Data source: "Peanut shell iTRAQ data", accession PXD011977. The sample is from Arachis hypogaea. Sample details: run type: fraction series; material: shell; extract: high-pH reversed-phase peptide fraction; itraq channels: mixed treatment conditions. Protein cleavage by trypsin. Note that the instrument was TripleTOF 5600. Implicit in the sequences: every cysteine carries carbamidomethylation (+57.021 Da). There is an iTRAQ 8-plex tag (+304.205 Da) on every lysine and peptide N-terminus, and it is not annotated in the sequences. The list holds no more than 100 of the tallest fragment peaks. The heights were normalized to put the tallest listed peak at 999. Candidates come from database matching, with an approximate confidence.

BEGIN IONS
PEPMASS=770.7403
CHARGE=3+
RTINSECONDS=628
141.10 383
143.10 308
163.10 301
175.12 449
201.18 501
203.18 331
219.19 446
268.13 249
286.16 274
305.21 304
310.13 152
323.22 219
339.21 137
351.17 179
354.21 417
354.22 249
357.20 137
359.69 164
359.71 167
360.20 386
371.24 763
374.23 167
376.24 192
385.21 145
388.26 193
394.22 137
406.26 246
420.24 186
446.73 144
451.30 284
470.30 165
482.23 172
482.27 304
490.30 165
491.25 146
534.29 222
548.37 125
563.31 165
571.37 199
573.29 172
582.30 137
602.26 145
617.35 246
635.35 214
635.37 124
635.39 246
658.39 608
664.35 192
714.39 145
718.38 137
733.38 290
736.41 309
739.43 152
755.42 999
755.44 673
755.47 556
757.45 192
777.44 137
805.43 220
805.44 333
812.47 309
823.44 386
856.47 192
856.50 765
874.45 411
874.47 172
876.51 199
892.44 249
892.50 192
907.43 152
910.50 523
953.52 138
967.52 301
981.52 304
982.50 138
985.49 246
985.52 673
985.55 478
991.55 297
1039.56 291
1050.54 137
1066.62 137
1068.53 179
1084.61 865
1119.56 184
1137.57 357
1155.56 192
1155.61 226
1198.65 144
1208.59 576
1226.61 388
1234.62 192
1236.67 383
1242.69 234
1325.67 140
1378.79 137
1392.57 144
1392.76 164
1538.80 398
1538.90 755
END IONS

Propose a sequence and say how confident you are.
TQTTSSASSAVETPSTVPVR - confident

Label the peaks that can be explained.
175.12: y1, 371.24: y3, 470.30: y4, 658.39: y6, 755.44: y7, 856.50: y8, 985.52: y9, 1084.61: y10, 1242.69: y12, 406.26: b1, 635.37: b3, 736.41: b4, 823.44: b5, 910.50: b6, 981.52: b7, 1068.53: b8, 1155.56: b9, 1226.61: b10, 1325.67: b11, 967.52: y9-H2O, 534.29: y10-NH3 2+, 617.35: b3-H2O, 805.44: b5-H2O, 1050.54: b8-H2O, 1137.57: b9-H2O, 1208.59: b10-H2O, 953.52: a7, 1155.61: parent 2+, 385.21: internal PSTV

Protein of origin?
Protein kinase domain-containing protein (Ahy_A09g043944, A0A445BJA7), residues 637 to 656; number of other genes with the same peptide: 2.